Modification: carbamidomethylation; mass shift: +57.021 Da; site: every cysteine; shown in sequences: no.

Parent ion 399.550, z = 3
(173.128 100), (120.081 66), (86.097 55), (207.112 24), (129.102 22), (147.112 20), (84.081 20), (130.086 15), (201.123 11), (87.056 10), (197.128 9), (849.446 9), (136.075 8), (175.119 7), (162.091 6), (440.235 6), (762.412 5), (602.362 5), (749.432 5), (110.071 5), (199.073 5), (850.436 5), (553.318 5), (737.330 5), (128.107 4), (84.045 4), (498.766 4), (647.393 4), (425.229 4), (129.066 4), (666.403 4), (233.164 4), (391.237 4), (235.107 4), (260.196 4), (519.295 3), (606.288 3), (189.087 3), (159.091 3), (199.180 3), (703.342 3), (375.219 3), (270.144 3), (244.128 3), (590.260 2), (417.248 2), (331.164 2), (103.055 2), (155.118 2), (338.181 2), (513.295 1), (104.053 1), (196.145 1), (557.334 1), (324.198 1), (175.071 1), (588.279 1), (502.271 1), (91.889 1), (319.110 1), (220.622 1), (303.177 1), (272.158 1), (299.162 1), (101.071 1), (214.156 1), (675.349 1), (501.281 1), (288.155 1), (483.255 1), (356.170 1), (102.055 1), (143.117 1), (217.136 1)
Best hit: SLFSDKQMIK
Est. probability: 99%
PTMs: none
Elemental formula: C53H89N13O16S
Source protein: DNA replication licensing factor MCM4 (MCM4, P33991)
Protein positions: 344-353
Protein's organism: Homo sapiens
Measured neutral mass: 1195.628 Da
Order not shown by the fragments: S1-L2
Peaks accounted for:
Imm-Q-NH3	84.05
Imm-K-NH3	84.08
Imm-L/I	86.10
Imm-Q	101.07
Imm-M	104.05
Imm-F	120.08
y1-H2O	129.10
y1-NH3	130.09
y1	147.11
a2	173.13
b2	201.12
int FS-CO	207.11
int FS	235.11
int DK	244.13
y2	260.20
y5²⁺	324.20
b6-NH3²⁺	331.16
y3	391.24
y7²⁺	425.23
y8²⁺	498.77
y4-H2O	501.28
y4-NH3	502.27
y4	519.30
y5	647.39
y6	762.41
y7	849.45

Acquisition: The sample was prepared from Homo sapiens. Experimental condition: material: cultured cells; fraction: HILIC fraction 12. Proteolysis was carried out with trypsin. Fragmentation technique: HCD.